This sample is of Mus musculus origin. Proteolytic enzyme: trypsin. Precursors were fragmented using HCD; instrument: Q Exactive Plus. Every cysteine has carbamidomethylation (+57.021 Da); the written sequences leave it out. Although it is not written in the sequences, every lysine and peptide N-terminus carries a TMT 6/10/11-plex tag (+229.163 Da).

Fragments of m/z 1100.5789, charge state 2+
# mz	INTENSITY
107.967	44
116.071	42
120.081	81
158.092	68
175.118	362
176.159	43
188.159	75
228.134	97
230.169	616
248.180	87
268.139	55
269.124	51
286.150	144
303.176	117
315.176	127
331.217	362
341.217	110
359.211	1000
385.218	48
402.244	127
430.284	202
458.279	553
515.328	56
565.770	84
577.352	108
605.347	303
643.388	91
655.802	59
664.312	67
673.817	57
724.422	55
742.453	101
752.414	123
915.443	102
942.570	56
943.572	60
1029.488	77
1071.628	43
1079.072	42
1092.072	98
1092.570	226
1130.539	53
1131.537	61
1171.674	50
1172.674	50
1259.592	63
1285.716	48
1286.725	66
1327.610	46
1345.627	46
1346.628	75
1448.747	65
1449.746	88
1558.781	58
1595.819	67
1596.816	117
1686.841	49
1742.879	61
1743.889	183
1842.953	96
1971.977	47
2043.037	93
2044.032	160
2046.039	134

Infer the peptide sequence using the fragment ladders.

The 2+ precursor at m/z 1100.5789 corresponds to a neutral mass of 2199.143 Da.

y-ion series, C-terminus onward, starting at 19.018 (water plus a proton):
y1 175.118: +156.100 = R
y2 303.176: +128.058 = Q
y3 402.244: +99.068 = V
y4 515.328: +113.084 = L/I
y5 643.388: +128.060 = Q
y6 742.453: +99.065 = V
y8 942.570: +200.117 = a gap that could be L/I + S, or T + V
y10 1171.674: +229.104 = a gap that could be Q + T
y11 1285.716: +114.042 = N
y12 1448.747: +163.031 = M(+31.99)
y13 1595.819: +147.072 = F
y14 1742.879: +147.060 = F
Going from the last y ion to the whole peptide (MH+): 457.27 = a gap that could be D + L/I, or E + V, or M + P, after taking off the terminal +229.16

b series, N-terminal residue first, counted from a proton (1.007):
b1 359.211: +358.204 = E with the terminal +229.16
b2 458.279: +99.068 = V
b3 605.347: +147.068 = F
b4 752.414: +147.067 = F
b5 915.443: +163.029 = M(+31.99)
b6 1029.488: +114.045 = N
b7 1130.539: +101.051 = T
b9 1345.627: +215.088 = a gap that could be N + T, or Q + S

b 1130.539 plus y 942.570 differs from the neutral mass plus two protons by 128.05 = Q
b 1345.627 plus y 942.570 differs from the neutral mass plus two protons by 87.04 = S
b 1345.627 plus y 742.453 differs from the neutral mass plus two protons by 113.08 = L/I

The peptide matched here is EVFFM(diox)NTQSIVQLVQR; its mass is calculated as 2199.156 Da. The ladders do not distinguish L from I.

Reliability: 0.90
Interpreted peaks: imm F at 120.081 | y1-17 at 158.092 | y1 at 175.118 | internal VQ at 228.134 | cleaved tag at 230.169 | y2-17 at 286.150 | y2 at 303.176 | a1 at 331.217 | internal IVQ at 341.217 | b1 at 359.211 | y3-17 at 385.218 | y3 at 402.244 | a2 at 430.284 | b2 at 458.279 | y4 at 515.328 | a3 at 577.352 | b3 at 605.347 | y5 at 643.388 | a4 at 724.422 | y6 at 742.453 | b4 at 752.414 | b5 at 915.443 | y8 at 942.570 | y8 iso1 at 943.572 | b6 at 1029.488 | parent-17^2+ at 1092.072 | parent-17^2+ iso1 at 1092.570 | b7 at 1130.539 | b7 iso1 at 1131.537 | y10 at 1171.674 | y10 iso1 at 1172.674 | y11 at 1285.716 | y11 iso1 at 1286.725 | b9-18 at 1327.610 | b9 at 1345.627 | b9 iso1 at 1346.628 | y12 at 1448.747 | y12 iso1 at 1449.746 | y13 at 1595.819 | y13 iso1 at 1596.816 | y14 at 1742.879